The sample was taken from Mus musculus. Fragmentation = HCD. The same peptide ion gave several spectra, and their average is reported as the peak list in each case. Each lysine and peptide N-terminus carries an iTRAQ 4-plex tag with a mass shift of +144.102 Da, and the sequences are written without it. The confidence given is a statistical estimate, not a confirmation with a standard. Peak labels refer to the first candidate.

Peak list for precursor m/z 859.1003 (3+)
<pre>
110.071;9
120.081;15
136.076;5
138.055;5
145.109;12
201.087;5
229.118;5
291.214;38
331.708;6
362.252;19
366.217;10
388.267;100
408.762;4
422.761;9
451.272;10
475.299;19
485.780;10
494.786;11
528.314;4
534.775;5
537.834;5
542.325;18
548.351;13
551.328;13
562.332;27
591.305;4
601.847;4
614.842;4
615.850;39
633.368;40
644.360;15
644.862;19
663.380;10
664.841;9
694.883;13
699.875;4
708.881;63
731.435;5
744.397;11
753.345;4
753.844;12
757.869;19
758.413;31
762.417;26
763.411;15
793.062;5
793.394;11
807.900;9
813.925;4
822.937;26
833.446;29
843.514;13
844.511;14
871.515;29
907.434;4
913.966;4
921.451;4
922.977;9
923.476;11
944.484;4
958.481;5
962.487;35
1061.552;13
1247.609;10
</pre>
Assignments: {"y1 +K": 291.214, "y2 +P": 388.267, "y3 +S": 475.299, "y4 +S": 562.332, "y5 +A": 633.368, "y6 +E": 762.417, "y7 +A": 833.446, "y8 +E": 962.487, "y9 +V": 1061.552, "y11 +GE": 1247.609, "b4^2": 331.708, "b10^2": 664.841, "b12^2 +GE": 757.869, "b15^2 +VEA": 907.434, "y6-18": 744.397, "y8-18": 944.484, "b5-98": 731.435, "b5-98^2": 366.217, "b6-98": 844.511, "b6-98^2": 422.761, "b7-98^2": 451.272, "b8-98^2": 494.786, "b8-18^2": 534.775, "b9-98^2": 551.328, "b9-18^2": 591.305, "b10-98^2": 615.850, "b11-98^2": 644.360, "b12-98^2": 708.881, "b13-98^2": 758.413, "b14-98^2": 822.937, "b16-98^2": 922.977, "b17-98^2": 958.481, "int(EA)": 201.087, "int(EV)": 229.118, "tag ion": 145.109, "b11-98^2 13C": 644.862, "y6 13C": 763.411, "b16-98^2 13C": 923.476}
Best match: SSKAS(ph)LGSLEGEVEAEASSPK
How sure: favoured, 75%
Next best: S(ph)SKASLGSLEGEVEAEASSPK [outside chance, 20%]